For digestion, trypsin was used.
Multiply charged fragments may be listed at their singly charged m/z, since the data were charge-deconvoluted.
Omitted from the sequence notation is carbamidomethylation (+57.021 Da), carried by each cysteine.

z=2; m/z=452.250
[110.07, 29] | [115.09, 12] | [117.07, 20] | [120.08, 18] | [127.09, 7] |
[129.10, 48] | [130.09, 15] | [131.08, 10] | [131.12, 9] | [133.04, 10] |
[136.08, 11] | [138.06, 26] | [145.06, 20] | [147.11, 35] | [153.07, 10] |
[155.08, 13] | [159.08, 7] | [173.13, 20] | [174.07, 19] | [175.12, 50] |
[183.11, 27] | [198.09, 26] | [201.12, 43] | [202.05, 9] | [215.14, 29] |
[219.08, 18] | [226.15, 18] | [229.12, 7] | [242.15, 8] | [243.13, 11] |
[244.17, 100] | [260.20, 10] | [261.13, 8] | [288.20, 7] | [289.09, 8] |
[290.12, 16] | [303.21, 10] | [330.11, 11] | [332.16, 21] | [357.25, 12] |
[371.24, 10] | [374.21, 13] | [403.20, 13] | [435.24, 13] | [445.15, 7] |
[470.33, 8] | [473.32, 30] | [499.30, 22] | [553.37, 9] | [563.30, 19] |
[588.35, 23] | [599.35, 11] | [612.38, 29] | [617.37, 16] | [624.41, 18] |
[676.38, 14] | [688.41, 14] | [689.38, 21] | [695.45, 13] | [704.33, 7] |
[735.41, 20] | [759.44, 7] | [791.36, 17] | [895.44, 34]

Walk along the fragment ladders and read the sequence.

Neutral mass 902.485 Da (precursor m/z 452.250, 2+).

Start at 19.018 (water plus a proton) and follow the y series from the C-terminus:
y1 147.11: +128.09 = K
y2 244.17: +97.06 = P
y3 357.25: +113.08 = L/I
y4 470.33: +113.08 = L/I
y5 617.37: +147.04 = M(+15.99)
y6 688.41: +71.04 = A
y7 759.44: +71.03 = A
From the final y ion to the full peptide (MH+): 144.05 = perhaps G + S (order unknown)

What the steps support is <gap 144.05>AAM[Oxidation]LLPK; they leave the rest open. L is written for L/I.

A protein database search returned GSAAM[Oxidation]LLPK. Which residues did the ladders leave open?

The gap of 144.05 is GS, calculated 144.053.
Its calculated mass is 902.490 Da, and the precursor gives 902.485.

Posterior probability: 99%
Labelled peaks: 147.11 = y1 | 244.17 = y2 | 357.25 = y3 | 470.33 = y4 | 617.37 = y5 | 688.41 = y6 | 759.44 = y7 | 145.06 = b2 | 129.10 = y1-H2O | 130.09 = y1-NH3 | 226.15 = y2-H2O | 553.37 = y5-CH4SO | 624.41 = y6-CH4SO | 695.45 = y7-CH4SO | 198.09 = b3-H2O | 117.07 = a2 | 290.12 = int(AAM[Oxidation]) | 332.16 = int(AM[Oxidation]L) | 374.21 = int(M[Oxidation]LL) | 403.20 = int(AAM[Oxidation]L)